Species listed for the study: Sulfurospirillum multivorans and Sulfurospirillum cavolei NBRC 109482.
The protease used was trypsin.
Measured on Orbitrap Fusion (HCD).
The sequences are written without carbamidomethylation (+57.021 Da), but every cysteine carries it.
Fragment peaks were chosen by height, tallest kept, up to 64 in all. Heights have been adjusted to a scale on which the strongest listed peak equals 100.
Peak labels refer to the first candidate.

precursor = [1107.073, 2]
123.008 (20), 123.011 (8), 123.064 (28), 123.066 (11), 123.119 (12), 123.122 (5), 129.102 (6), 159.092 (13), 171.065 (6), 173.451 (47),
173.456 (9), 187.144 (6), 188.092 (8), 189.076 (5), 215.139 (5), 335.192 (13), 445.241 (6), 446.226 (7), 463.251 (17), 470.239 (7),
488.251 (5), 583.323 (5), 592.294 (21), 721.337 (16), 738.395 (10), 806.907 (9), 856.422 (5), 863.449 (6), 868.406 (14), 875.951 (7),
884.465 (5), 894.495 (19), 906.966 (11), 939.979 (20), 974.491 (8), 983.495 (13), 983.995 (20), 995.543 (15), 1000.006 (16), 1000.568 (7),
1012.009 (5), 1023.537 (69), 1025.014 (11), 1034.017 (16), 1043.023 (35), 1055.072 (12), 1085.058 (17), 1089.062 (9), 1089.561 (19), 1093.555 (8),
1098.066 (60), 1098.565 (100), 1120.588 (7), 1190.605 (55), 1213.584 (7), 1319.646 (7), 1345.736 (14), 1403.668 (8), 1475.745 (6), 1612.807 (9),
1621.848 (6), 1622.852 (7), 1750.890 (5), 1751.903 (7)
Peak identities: 335.192 [y3 +STK], 463.251 [y4 +Q], 592.294 [y5 +E], 721.337 [y6 +E], 868.406 [y7 +F], 1093.555 [y9 +PK], 1190.605 [y10 +P], 1319.646 [y11 +E], 1475.745 [y12 +R], 1612.807 [y13 +H], 806.907 [y13^2], 863.449 [y14^2 +I], 906.966 [y15^2 +S], 1000.006 [y16^2 +W], 215.139 [b2 +TL], 488.251 [b4 +WS], 738.395 [b6 +IH], 894.495 [b7 +R], 1023.537 [b8 +E], 1120.588 [b9 +P], 1345.736 [b11 +PK], 1621.848 [b13 +FE], 1750.890 [b14 +E], 875.951 [b14^2], 939.979 [b15^2 +Q], 983.495 [b16^2 +S], 1034.017 [b17^2 +T], 129.102 [y1-H2O], 445.241 [y4-H2O], 446.226 [y4-NH3], 470.239 [b4-H2O], 583.323 [b5-H2O], 974.491 [b16-H2O^2], 1025.014 [b17-H2O^2], 187.144 [a2], 995.543 [a8], 1098.066 [prec-H2O^2], 1098.565 [prec-NH3^2], 159.092 [W immonium], 983.995 [b16^2 iso1], 1622.852 [b13 iso1], 1751.903 [b14 iso1]
Proposed peptide: TLWSIHREPPKFEEQSTK [0.99]
Chemical formula: C100H153N27O30; Theoretical neutral mass: 2212.1277 Da; Explained intensity: 70%; Organism: Sulfurospirillum multivorans; Observed mass: 2212.131 Da